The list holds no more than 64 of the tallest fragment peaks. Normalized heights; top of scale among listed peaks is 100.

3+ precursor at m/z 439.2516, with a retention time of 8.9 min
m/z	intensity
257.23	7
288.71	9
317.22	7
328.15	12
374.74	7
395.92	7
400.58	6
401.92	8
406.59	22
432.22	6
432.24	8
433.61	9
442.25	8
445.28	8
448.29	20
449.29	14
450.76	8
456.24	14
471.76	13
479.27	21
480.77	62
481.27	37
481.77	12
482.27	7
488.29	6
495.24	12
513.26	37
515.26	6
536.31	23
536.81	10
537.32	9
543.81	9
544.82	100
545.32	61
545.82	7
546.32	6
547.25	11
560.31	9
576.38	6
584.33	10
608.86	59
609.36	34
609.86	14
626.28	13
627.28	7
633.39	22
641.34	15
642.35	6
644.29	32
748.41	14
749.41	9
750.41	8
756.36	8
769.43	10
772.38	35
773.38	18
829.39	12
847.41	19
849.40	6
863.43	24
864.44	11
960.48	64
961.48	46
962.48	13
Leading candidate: VKKPDDGKMKGL, probability 0.99
PTMs: none
Elemental formula: C57H102N16O17S
Error: +0.0 ppm
Protein: Lactoylglutathione lyase (GLO1, Q04760)
Position in protein: 150-161
Protein's organism: Homo sapiens
Precursor neutral mass: 1314.733 Da
Assignments:
288.71  y5(2+) or y8(3+)
374.74  y7(2+)
432.24  y8(2+)
448.29  y4
480.77  y9(2+)
544.82  y10(2+)
576.38  y5
608.86  y11(2+)
633.39  y6
748.41  y7
749.41  y7 isotope
863.43  y8
864.44  y8 isotope
960.48  y9
961.48  y9 isotope

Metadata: Derived from Homo sapiens. Conditions of this sample: material: neural retina; clinical group: healthy (no visual impairment). The proteins were cleaved with chymotrypsin. Instrument = timsTOF Pro 2. The fragment scans are low resolution (about ±0.5 m/z).